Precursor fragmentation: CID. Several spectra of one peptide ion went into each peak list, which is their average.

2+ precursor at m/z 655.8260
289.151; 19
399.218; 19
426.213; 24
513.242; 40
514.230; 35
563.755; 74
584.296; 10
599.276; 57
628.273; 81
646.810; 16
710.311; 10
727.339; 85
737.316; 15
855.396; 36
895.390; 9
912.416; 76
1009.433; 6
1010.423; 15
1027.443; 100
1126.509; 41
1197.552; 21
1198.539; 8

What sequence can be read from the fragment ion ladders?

With a charge of 2+, the precursor at m/z 655.8260 amounts to 1309.637 Da as a neutral molecule.

With water plus a proton (19.018) as the starting point, the y ladder from the C-terminus reads:
y 426.213: +407.195 = a stretch of undetermined residues
y 513.242: +87.029 = S
y 628.273: +115.031 = D
y 727.339: +99.066 = V
y 855.396: +128.057 = Q
y 912.416: +57.020 = G
y 1027.443: +115.027 = D
y 1126.509: +99.066 = V
y 1197.552: +71.043 = A
End of the y ladder to MH+: 113.09 = L/I

b series, N-terminal residue first, counted from a proton (1.007):
b 399.218: +398.211 = a stretch of undetermined residues
b 584.296: +185.078 = a gap that fits A + N, or G + Q (order open)

That gives LAVDGQVDS{407.195}; these steps do not settle the rest. Any L could be I.

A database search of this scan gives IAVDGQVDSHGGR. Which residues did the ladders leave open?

HGGR weighs 407.203, for the gap of 407.195.
Peptide mass: 1309.637 Da (calculated).

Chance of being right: 99%
Matched peaks:
- y4, 426.213
- y5, 513.242
- y6, 628.273
- y7, 727.339
- y8, 855.396
- y9, 912.416
- y10, 1027.443
- y10^2, 514.230
- y11, 1126.509
- y11^2, 563.755
- y12, 1197.552
- y12^2, 599.276
- b4, 399.218
- b6, 584.296
- y7-NH3, 710.311
- y9-NH3, 895.390
- y10-H2O, 1009.433
- y10-NH3, 1010.423
- p-H2O^2, 646.810
- y12+i, 1198.539